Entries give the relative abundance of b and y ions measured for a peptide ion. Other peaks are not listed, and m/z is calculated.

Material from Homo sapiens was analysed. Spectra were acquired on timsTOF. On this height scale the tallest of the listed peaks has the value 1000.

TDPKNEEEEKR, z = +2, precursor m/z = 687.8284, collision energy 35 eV
303.214/1000 <y2>
561.299/425 <y4>
690.342/835 <y5>
819.384/658 <y6>
933.427/781 <y7>
1158.575/685 <y9>

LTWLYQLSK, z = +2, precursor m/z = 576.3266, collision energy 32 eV
347.229/349 <y3>
475.287/291 <y4>
514.302/483 <b4>
638.351/1000 <y5>
751.435/506 <y6>
805.424/401 <b6>
937.514/378 <y7>
1038.562/546 <y8>

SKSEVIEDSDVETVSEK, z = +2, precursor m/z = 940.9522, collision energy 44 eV
462.256/590 <y4>
531.277/705 <b5>
644.361/1000 <b6>
692.346/312 <y6>
791.415/672 <y7>
993.474/803 <y9>
1449.696/148 <y13>

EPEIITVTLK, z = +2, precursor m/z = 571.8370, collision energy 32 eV
260.197/1000 <y2>
361.245/798 <y3>
561.361/596 <y5>
674.445/596 <y6>
787.529/362 <y7>
916.571/798 <y8>